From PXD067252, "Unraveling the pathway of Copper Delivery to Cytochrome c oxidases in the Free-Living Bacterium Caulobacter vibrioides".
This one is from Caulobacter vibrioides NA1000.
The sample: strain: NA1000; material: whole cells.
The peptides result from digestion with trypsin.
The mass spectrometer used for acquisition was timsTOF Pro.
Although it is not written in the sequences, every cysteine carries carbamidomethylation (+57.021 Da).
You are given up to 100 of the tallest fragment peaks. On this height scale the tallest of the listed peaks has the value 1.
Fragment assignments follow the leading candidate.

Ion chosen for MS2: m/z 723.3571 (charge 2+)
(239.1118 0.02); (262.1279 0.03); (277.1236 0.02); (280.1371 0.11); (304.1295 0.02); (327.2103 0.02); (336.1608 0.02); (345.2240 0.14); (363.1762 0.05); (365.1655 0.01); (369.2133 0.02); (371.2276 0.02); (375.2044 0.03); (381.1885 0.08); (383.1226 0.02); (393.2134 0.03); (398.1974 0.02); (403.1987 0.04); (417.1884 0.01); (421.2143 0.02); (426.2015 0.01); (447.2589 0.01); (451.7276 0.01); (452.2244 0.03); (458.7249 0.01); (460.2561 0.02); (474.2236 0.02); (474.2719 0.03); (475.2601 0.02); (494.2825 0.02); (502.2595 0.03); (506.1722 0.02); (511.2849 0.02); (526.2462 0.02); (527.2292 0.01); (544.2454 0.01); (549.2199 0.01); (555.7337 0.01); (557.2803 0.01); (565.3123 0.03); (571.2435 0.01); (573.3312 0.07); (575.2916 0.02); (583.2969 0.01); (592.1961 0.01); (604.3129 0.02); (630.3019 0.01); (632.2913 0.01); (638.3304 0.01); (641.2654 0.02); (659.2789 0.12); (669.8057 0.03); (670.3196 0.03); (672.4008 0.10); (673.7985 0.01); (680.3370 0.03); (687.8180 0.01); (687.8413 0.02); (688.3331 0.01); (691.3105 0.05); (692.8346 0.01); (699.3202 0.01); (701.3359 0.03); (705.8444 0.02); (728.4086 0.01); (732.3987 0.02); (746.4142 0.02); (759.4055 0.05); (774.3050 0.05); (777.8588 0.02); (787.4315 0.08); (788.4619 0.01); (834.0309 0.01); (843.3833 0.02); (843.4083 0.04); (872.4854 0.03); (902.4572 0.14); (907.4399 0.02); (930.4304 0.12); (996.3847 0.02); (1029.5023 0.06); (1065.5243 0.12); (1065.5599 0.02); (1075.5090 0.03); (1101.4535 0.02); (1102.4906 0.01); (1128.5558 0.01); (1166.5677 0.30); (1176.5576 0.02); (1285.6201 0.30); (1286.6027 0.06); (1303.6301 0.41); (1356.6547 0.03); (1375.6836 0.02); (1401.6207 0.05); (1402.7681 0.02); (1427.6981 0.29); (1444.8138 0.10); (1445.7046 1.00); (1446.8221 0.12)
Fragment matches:
345.2240,y3
460.2561,y4
573.3312,y5
672.4008,y6
787.4315,y7
902.4572,y8
451.7276,y8^2
1065.5243,y9
1166.5677,y10
1303.6301,y11
687.8413,y12^2
280.1371,b3
381.1885,b4
544.2454,b5
659.2789,b6
774.3050,b7
1285.6201,y11-18
1286.6027,y11-17
1356.6547,y12-18
262.1279,b3-18
363.1762,b4-18
526.2462,b5-18
641.2654,b6-18
1445.7046,prec
239.1118,HT internal
Plausible peptides: {"AAHTYDDVLDGLR": "very strong, 99%"}
PTMs: none | Molecular formula: C62H96N18O22 | Calculated mass: 1444.6947 Da | Precursor mass error: +3.4 ppm | Backbone bonds with an ion: 10 of 12 | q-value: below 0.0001 | Organism: Caulobacter vibrioides | Measured neutral mass: 1444.700 Da | Order not fixed by the main ion series: G11-R13